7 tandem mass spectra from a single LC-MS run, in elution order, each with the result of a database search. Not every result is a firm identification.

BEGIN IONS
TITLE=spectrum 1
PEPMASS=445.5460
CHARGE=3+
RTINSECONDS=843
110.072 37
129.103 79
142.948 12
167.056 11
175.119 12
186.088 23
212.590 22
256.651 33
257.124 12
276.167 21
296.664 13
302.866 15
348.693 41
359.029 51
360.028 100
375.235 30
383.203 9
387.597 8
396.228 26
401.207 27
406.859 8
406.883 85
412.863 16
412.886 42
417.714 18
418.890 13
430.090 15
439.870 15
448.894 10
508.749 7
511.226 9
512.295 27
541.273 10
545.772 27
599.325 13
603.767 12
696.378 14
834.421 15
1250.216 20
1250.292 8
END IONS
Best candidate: KGQASS[+79.9663]PSHVTR
ID confidence: 95%
Elemental formula: C51H88N19O21P | Share of listed intensity explained: 35% | Precursor neutral mass: 1333.616 Da
Matched peaks:
m/z 110.072: Imm-H
m/z 175.119: y1
m/z 256.651: y4(2+)
m/z 257.124: internal GQA
m/z 276.167: y2
m/z 348.693: y6(2+)
m/z 375.235: y3
m/z 383.203: y7-H3PO4(2+)
m/z 412.886: precursor-H3PO4(3+)
m/z 439.870: precursor-NH3(3+)
m/z 511.226: y9(2+)
m/z 512.295: y4
m/z 541.273: b6-H3PO4
m/z 599.325: y5
m/z 603.767: y11(2+)
m/z 696.378: y6

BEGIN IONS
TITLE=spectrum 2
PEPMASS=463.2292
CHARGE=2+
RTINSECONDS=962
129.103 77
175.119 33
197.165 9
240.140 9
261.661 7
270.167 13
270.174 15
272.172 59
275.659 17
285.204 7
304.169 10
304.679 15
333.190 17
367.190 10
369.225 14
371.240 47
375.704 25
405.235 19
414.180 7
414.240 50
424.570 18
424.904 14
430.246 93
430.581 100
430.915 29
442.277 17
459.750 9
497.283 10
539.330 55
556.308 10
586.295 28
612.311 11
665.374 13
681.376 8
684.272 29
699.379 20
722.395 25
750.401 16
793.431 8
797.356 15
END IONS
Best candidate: KLSASS[+79.9663]PR
ID confidence: 80%
Next best: KLS[+79.9663]ASSPR, 10%; KLSAS[+79.9663]SPR, 10%
Too few site-determining ions to place the modification firmly.
Precursor neutral mass: 924.444 Da
Matched peaks (first sequence):
m/z 175.119: y1
m/z 272.172: y2
m/z 414.240: precursor-H3PO4(2+)
m/z 556.308: b6-H3PO4
m/z 586.295: y6-H3PO4
m/z 684.272: y6
m/z 699.379: y7-H3PO4
m/z 797.356: y7

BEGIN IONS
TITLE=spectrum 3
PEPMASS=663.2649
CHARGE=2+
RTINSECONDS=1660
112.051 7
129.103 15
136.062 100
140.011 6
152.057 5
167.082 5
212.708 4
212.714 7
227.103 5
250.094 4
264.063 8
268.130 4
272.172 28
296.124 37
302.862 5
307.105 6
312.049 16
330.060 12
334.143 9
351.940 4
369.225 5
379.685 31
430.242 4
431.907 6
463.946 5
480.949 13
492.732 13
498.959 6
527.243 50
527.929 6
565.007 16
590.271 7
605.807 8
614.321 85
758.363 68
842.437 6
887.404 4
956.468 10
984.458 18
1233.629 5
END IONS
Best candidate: SSS[+79.9663]PEPAC[+57.0215]GTPR
ID confidence: 90%
Next best: S[+79.9663]SSPEPAC[+57.0215]GTPR, 5%
Too few site-determining ions to place the modification firmly.
Elemental formula: C49H81N16O23PS | Share of listed intensity explained: 34% | Precursor neutral mass: 1324.515 Da
Matched peaks (first sequence):
m/z 272.172: y2
m/z 379.685: y7(2+)
m/z 430.242: y4
m/z 492.732: y9(2+)
m/z 527.243: y10-H3PO4(2+)
m/z 590.271: y5
m/z 758.363: y7
m/z 887.404: y8
m/z 984.458: y9

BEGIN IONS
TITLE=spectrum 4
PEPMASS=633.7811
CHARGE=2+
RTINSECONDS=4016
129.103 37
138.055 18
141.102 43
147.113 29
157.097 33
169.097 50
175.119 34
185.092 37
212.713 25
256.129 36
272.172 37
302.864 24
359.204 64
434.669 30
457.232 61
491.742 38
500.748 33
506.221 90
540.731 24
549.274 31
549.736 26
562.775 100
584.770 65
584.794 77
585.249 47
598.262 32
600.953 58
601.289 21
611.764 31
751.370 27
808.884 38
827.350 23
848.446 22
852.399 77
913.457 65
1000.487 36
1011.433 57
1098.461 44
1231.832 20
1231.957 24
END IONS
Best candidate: APSPSGLMS[+79.9663]PSR
ID confidence: 98%
Elemental formula: C49H84N15O20PS | Share of listed intensity explained: 54% | Precursor neutral mass: 1265.548 Da
Matched peaks:
m/z 141.102: a2
m/z 157.097: internal PS-CO
m/z 169.097: b2
m/z 175.119: y1
m/z 185.092: internal PS
m/z 256.129: b3
m/z 359.204: y3
m/z 457.232: y9-H3PO4(2+)
m/z 500.748: y10-H3PO4(2+)
m/z 506.221: y9(2+)
m/z 540.731: y10-H2O(2+)
m/z 549.274: y11-H3PO4(2+)
m/z 549.736: y10(2+)
m/z 584.794: precursor-H3PO4(2+)
m/z 598.262: y11(2+)
m/z 827.350: y7
m/z 913.457: y9-H3PO4
m/z 1000.487: y10-H3PO4
m/z 1011.433: y9
m/z 1098.461: y10

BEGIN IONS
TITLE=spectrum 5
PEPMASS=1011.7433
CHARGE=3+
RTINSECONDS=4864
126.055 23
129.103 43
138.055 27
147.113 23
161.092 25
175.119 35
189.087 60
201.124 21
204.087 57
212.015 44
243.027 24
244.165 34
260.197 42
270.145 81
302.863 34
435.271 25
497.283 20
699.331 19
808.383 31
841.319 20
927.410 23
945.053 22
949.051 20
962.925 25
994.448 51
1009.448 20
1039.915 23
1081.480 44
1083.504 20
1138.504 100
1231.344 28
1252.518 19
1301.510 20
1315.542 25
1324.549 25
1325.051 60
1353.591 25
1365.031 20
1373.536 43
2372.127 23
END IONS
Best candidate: TSVGSSSS[+79.9663]DEYKQEDSQGSGEEEDFIR
ID confidence: 40%
Next best: TSVGSSS[+79.9663]SDEYKQEDSQGSGEEEDFIR, 25%; TSVGSS[+79.9663]SSDEYKQEDSQGSGEEEDFIR, 20%
Too few site-determining ions to place the modification firmly.
Precursor neutral mass: 3032.208 Da
Matched peaks (first sequence):
m/z 161.092: a2
m/z 175.119: y1
m/z 189.087: b2
m/z 270.145: b3-H2O
m/z 435.271: y3
m/z 808.383: y6
m/z 927.410: y16(2+)
m/z 949.051: y25(3+)
m/z 994.448: y8
m/z 1081.480: y9
m/z 1138.504: y10
m/z 1252.518: y22-H3PO4(2+)
m/z 1301.510: y22(2+)
m/z 1353.591: y12
m/z 1365.031: y24-NH3(2+)

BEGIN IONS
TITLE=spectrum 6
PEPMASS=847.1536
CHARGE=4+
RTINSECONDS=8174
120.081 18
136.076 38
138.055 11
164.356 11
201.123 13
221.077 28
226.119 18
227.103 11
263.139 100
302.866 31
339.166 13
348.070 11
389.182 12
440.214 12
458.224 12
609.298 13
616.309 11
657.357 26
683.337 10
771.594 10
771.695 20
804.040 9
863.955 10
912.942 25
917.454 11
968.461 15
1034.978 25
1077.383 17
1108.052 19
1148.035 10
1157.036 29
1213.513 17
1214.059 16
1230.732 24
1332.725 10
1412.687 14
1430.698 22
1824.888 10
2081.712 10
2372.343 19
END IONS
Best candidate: EVQTPQYLNPFDEPEAFVTIKDS[+79.9663]PPQSTK
ID confidence: 85%
Next best: EVQTPQYLNPFDEPEAFVT[+79.9663]IKDSPPQSTK, 5%
Too few site-determining ions to place the modification firmly.
Elemental formula: C149H226N35O53P | Share of listed intensity explained: 50% | Precursor neutral mass: 3384.585 Da
Matched peaks (first sequence):
m/z 120.081: Imm-F
m/z 136.076: Imm-Y
m/z 201.123: a2
m/z 226.119: internal PQ
m/z 227.103: internal EP
m/z 339.166: b3-H2O
m/z 389.182: internal PQY
m/z 440.214: b4-H2O
m/z 458.224: b4
m/z 616.309: internal PQYLN
m/z 657.357: y6
m/z 683.337: b6
m/z 771.695: y20(3+)
m/z 863.955: y16-H3PO4(2+)
m/z 912.942: y16(2+)
m/z 968.461: y17-H2O(2+)
m/z 1034.978: y18(2+)
m/z 1108.052: y20-H3PO4(2+)
m/z 1148.035: y20-H2O(2+)
m/z 1157.036: y20(2+)
m/z 1214.059: y21(2+)
m/z 1824.888: y16

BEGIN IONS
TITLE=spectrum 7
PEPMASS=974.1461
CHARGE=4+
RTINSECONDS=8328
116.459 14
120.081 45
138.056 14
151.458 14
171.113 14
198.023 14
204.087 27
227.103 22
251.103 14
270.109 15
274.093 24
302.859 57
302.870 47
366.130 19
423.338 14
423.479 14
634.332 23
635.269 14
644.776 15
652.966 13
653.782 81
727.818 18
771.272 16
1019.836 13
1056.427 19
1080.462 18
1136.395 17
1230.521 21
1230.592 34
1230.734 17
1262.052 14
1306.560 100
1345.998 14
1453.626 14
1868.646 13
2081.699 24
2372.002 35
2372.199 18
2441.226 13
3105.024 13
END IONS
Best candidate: DYSPGDS[+79.9663]PPGTPPAS[+79.9663]PPSSAWQTFPEEDSDSPQFR
ID confidence: 35%
Next best: DYSPGDS[+79.9663]PPGTPPASPPSS[+79.9663]AWQTFPEEDSDSPQFR, 5%; DYSPGDS[+79.9663]PPGTPPASPPS[+79.9663]SAWQTFPEEDSDSPQFR, 5%; something else, 55%
Too few site-determining ions to place the modification firmly.
Precursor neutral mass: 3892.555 Da
Matched peaks (first sequence):
m/z 120.081: Imm-F
m/z 251.103: a2
m/z 270.109: internal PGD
m/z 366.130: b3
m/z 634.332: y5
m/z 644.776: y11-H2O(2+)
m/z 653.782: y11(2+)
m/z 1056.427: b11-H3PO4
m/z 1080.462: y9
m/z 1136.395: b11-H2O
m/z 1306.560: y11
m/z 1453.626: y12

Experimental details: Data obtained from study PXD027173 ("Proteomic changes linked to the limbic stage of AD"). Source organism: Homo sapiens. Recorded for this sample: material: brain tissue, entorhinal cortex; clinical group: Alzheimer's disease (Braak stage III-IV); extract: Fe(III)-IMAC phosphopeptide enrichment. Cleaved with trypsin. Instrument: Q Exactive HF; fragmentation: HCD.